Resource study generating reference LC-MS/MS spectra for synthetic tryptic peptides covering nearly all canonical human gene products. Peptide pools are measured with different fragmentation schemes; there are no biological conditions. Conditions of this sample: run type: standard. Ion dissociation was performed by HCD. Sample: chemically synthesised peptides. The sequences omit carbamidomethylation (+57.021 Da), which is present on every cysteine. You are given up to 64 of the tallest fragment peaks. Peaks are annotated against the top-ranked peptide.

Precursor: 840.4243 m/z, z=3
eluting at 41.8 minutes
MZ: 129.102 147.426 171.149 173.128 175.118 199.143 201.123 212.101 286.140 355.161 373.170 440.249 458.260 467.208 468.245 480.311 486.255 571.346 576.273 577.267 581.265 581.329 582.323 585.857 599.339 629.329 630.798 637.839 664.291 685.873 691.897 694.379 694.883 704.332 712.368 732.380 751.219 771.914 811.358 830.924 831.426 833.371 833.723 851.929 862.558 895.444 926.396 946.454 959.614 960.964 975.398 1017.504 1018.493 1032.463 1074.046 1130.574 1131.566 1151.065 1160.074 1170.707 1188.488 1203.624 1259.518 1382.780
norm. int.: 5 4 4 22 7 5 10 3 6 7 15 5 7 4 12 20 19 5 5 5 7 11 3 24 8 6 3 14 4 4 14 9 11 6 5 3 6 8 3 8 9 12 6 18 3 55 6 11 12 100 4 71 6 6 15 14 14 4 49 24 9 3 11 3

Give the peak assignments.
y1 +R = 175.118, y7 = 862.558, y8 +P = 959.614, y8++ = 480.311, y10 +PN = 1170.707, y10++ = 585.857, y12 +PD = 1382.780, y12++ = 691.897, y13++ +C = 771.914, y14++ +C = 851.929, y15++ +S = 895.444, y16++ +M = 960.964, y17++ +I = 1017.504, y18++ +L = 1074.046, y19++ +D = 1131.566, y20++ +G = 1160.074, b2 +SL = 201.123, b4 +GD = 373.170, b5 +L = 486.255, b6 +I = 599.339, y20-H2O++ = 1151.065, b4-H2O = 355.161, b5-H2O = 468.245, b6-H2O = 581.329, b7-H2O = 712.368, a2 = 173.128, a5 = 458.260, a6 = 571.346, internal PN = 212.101, internal LGD = 286.140

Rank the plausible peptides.
SLGDLIMSCCPDPNPPIHKIVR
Conf.: very high, 99%

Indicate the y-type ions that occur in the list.
y1, y7, y8, y10, y12, y13, y14, y15, y16, y17, y18, y19 and y20.

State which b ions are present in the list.
b2, b4, b5 and b6.

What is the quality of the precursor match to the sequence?
The expected m/z is 840.4238, making the error +0.6 ppm.

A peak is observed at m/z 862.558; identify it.
m/z 862.558 corresponds to y7, i.e. the last 7 residues (PIHKIVR), charge 1+.